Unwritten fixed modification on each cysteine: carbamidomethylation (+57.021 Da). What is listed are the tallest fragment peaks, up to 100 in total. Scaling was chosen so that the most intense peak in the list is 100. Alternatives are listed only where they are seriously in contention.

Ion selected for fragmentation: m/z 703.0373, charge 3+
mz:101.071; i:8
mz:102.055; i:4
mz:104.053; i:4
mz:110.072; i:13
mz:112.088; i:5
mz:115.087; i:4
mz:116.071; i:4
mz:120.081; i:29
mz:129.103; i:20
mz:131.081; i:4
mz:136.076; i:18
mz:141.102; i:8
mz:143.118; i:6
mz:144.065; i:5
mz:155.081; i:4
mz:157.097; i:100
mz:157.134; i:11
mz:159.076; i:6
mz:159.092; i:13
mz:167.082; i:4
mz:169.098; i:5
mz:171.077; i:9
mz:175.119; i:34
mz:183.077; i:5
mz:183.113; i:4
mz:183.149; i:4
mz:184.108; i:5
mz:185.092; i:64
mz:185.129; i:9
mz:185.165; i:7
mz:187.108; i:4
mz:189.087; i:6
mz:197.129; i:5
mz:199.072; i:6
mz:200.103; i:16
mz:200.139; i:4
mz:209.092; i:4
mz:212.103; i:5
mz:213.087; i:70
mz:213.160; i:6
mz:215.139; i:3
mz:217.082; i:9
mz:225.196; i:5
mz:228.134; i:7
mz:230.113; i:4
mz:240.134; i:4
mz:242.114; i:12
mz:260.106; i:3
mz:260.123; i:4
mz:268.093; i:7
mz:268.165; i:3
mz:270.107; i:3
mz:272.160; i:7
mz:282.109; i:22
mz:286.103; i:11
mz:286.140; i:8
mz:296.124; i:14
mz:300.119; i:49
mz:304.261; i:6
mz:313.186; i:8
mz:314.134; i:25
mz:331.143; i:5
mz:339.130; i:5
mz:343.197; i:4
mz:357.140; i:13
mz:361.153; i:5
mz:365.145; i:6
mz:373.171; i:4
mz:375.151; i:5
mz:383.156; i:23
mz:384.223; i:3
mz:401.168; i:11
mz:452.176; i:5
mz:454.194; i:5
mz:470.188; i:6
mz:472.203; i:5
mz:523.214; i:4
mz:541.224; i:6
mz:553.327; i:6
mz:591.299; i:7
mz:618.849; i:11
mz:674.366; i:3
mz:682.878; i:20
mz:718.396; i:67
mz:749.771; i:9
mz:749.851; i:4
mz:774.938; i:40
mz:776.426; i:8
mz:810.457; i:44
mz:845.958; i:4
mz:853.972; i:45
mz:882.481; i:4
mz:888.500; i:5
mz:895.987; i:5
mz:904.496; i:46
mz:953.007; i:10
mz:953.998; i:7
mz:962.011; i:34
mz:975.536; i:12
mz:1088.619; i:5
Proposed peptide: SPDTSAIAQMISIALYNRR (0.99)
Modified residues: none
Molecular formula: C90H151N27O29S
Intensity explained: 76%
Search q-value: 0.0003
Measured neutral mass: 2106.090 Da
Assignments: 175.119 [y1] | 553.327 [y9 2+] | 618.849 [y10 2+] | 682.878 [y11 2+] | 718.396 [y12 2+] | 774.938 [y13 2+] | 810.457 [y14 2+] | 853.972 [y15 2+] | 904.496 [y16 2+] | 962.011 [y17 2+] | 185.092 [b2] | 300.119 [b3] | 401.168 [b4] | 591.299 [y4-NH3] | 888.500 [y7-NH3] | 975.536 [y8-NH3] | 1088.619 [y9-NH3] | 674.366 [y11-NH3 2+] | 895.987 [y16-NH3 2+] | 953.007 [y17-H2O 2+] | 167.082 [b2-H2O] | 282.109 [b3-H2O] | 383.156 [b4-H2O] | 470.188 [b5-H2O] | 541.224 [b6-H2O] | 157.097 [a2] | 373.171 [a4] | 131.081 [internal SA-CO] | 157.134 [internal AI-CO] | 159.076 [internal SA] | 171.077 [internal TS-H2O] | 185.129 [internal AI] | 189.087 [internal TS] | 199.072 [internal DT-H2O] | 200.103 [internal AQ] | 213.087 [internal PD] | 217.082 [internal DT] | 242.114 [internal TSA-H2O] | 260.106 [internal QM] | 260.123 [internal TSA] | 272.160 [internal SAI] | 296.124 [internal PDT-H2O] | 313.186 [internal IAQ] | 314.134 [internal PDT] | 331.143 [internal AQM] | 343.197 [internal SAIA] | 375.151 [internal DTSA] | 384.223 [internal AIAQ] | 472.203 [internal PDTSA] | 101.071 [Q immonium] | 104.053 [M immonium] | 112.088 [R-NH3 immonium] | 136.076 [Y immonium]

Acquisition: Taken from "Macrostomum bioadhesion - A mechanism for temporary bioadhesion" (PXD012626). This one is from Macrostomum lignano. Conditions of this sample: strain: DV1. Enzymatic digestion was performed using trypsin. Which instrument and fragmentation? Q Exactive and HCD.